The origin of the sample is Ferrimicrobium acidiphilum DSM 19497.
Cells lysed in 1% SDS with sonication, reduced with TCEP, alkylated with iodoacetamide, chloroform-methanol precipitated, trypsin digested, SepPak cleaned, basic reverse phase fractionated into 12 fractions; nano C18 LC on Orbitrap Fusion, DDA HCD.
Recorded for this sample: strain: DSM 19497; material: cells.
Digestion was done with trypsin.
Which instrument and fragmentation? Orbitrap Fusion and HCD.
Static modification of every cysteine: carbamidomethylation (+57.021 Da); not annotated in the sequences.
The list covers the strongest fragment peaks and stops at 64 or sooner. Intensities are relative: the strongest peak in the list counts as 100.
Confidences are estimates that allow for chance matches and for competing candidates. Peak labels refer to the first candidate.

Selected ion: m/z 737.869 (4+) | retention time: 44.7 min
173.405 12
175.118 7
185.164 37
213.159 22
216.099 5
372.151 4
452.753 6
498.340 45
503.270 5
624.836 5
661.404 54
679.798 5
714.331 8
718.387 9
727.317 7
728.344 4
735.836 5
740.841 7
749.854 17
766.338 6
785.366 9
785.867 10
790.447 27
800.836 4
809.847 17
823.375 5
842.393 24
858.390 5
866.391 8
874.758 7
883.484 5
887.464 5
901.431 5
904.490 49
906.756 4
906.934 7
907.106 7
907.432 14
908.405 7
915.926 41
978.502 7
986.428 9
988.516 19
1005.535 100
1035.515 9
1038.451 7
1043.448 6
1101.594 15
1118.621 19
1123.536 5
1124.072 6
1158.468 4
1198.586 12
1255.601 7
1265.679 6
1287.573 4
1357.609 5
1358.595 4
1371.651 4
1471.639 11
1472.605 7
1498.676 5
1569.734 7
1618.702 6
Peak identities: 175.118 is y(1); 185.164 is a(2); 213.159 is b(2); 216.099 is TN internal; 452.753 is y(7)++; 498.340 is y(4); 503.270 is y(8)++; 624.836 is y(10)-NH3++; 661.404 is y(5); 714.331 is b(13)++; 718.387 is b(6); 740.841 is b(14)-H2O++; 749.854 is b(14)++; 785.366 is b(15)++; 785.867 is b(15)++ iso1; 790.447 is y(6); 842.393 is b(16)++; 887.464 is y(7)-NH3; 904.490 is y(7); 915.926 is b(17)++; 978.502 is b(8); 988.516 is y(8)-NH3; 1005.535 is y(8); 1035.515 is b(9); 1101.594 is y(9)-NH3; 1118.621 is y(9); 1198.586 is b(10); 1255.601 is b(11); 1265.679 is y(10); 1498.676 is b(14); 1569.734 is b(15)
Hits:
1. VLSFDRPYGYGN(deam)GAANFLTNEYPLIR, 95%
Monoisotopic mass: 2947.4505 Da
Cleavages seen: 17 of 25
Protein's organism: Ferrimicrobium acidiphilum
Observed mass: 2947.447 Da
Residues whose order the peaks leave open: V1-L2, S3-R6, P7-Y8, N12-G13, P23-I25